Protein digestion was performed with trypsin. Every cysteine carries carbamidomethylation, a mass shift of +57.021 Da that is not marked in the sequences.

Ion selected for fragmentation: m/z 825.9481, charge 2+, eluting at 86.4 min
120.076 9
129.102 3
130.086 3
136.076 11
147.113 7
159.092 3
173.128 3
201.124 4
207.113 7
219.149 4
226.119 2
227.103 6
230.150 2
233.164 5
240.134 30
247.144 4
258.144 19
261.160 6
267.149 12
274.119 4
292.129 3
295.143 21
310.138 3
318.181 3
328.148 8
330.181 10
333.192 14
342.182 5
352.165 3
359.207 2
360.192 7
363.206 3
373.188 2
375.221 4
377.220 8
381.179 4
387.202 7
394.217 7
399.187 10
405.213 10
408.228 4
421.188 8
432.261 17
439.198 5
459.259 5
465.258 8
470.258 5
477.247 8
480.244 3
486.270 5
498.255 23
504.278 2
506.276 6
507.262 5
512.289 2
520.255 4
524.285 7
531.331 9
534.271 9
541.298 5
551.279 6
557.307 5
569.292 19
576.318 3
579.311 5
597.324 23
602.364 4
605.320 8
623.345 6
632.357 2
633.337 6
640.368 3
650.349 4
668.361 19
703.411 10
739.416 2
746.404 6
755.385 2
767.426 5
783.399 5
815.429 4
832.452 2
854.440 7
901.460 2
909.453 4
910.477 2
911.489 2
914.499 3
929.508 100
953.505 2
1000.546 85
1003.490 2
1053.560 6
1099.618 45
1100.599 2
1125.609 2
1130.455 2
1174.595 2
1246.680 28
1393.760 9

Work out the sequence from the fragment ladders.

The precursor sits at m/z 825.9481 with charge 2+, so the neutral mass is 1649.882 Da.

y ions read from the C-terminal end; the starting point is water plus a proton (19.018):
y1 147.113: +128.095 = K
y2 333.192: +186.079 = W
y3 432.261: +99.069 = V
y4 531.331: +99.070 = V
y5 602.364: +71.033 = A
y6 703.411: +101.047 = T
y7 832.452: +129.041 = E
y8 929.508: +97.056 = P
y9 1000.546: +71.038 = A
y10 1099.618: +99.072 = V
y11 1246.680: +147.062 = F
y12 1393.760: +147.080 = F
Final y -> MH+: 257.13 = possibly A + W, or E + K, or R + T

For the b series, read from the N-terminus and start from a proton (1.007):
b? 258.144: +257.137 = possibly E + K, or R + T
b? 405.213: +147.069 = F

What the steps support is [257.137 Da]FFVAPETAVVWK; they leave the rest open.

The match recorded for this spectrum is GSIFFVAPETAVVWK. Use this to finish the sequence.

The gap of 257.137 is GSI, calculated 257.138.
Calculated mass 1649.882 Da; observed 1649.882 Da.

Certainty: high, 99%
Marked peaks: {"y8": 929.508, "y9": 1000.546, "y10": 1099.618, "b3-18": 240.134, "y11": 1246.680, "int. PETAV": 498.255, "int. PETAVV": 597.324, "int. FF": 295.143, "b3": 258.144, "y3": 432.261, "y2": 333.192, "int. FF-28": 267.149, "y6": 703.411, "b4": 405.213, "int. APET": 399.187, "b5-18": 534.271, "y4": 531.331, "y12": 1393.760, "a4": 377.220, "int. PET": 328.148, "y8^2": 465.258, "y1": 147.113, "b4-18": 387.202, "int. IF": 261.160, "int. PE": 227.103, "b6-18": 633.337, "int. IF-28": 233.164, "y5": 602.364, "y7-17": 815.429, "int. IFF": 408.228, "int. SI": 201.124, "int. FV-28": 219.149, "int. FV": 247.144, "int. PET-18": 310.138, "y1-18": 129.102, "int. FVA": 318.181, "imm W": 159.092, "y1-17": 130.086, "int. SI-28": 173.128, "a3": 230.150, "y7": 832.452, "y8-18": 911.489}